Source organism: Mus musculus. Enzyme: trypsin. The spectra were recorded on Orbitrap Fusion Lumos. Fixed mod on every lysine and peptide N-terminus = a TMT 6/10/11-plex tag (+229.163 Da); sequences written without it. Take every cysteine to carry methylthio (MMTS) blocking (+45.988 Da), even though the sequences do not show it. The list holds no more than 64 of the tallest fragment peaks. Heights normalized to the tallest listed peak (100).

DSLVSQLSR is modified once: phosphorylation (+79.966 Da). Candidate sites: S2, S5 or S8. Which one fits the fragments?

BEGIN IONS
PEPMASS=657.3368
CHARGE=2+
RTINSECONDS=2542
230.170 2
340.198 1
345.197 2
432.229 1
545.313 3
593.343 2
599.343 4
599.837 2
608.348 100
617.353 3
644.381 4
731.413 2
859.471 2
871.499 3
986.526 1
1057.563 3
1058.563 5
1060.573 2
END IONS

With the modification on S8 there is a fit to b5 at 731.413 and b6 at 859.471; with it on S5 there is not. The assignment to S8 agrees with b3 at 545.313, b4 at 644.381 and b6 at 859.471, while the assignment to S2 does not. The modification is on S8: DSLVSQLS(+79.97)R.

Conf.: 99%
Matched peaks: b1 = 345.197 | b2 = 432.229 | b3 = 545.313 | b4 = 644.381 | b5 = 731.413 | b6 = 859.471 | y8-H3PO4 = 871.499 | precursor-H3PO4^2 = 608.348 | cleaved tag = 230.170